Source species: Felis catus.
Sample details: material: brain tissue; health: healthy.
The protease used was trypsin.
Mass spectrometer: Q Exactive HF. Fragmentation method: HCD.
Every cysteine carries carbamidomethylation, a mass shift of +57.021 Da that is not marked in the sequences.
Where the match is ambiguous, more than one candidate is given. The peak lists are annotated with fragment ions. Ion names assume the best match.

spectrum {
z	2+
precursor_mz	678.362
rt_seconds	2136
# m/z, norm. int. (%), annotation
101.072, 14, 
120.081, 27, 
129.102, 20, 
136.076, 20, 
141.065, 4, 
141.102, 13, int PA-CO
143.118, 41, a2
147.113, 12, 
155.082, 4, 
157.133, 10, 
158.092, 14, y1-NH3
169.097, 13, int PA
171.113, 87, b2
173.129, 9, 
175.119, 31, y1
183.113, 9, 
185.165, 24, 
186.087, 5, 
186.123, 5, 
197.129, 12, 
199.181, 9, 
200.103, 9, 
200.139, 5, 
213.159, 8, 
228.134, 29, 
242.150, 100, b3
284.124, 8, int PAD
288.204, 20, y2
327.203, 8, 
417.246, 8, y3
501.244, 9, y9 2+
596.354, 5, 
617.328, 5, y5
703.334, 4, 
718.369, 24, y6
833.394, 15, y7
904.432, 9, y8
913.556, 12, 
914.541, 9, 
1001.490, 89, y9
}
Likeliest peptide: GIALPADTAEELR, probability 99%
Mods: none; Molecular formula: C58H98N16O21; Calculated mass: 1354.7092 Da; Explained intensity: 64%; Cleavages seen: 10 of 12; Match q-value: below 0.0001; Source protein: adenosine deaminase (ADA, A0ABI7YGA6); Location: 35-47; Protein's organism: Felis catus; Observed mass: 1354.709 Da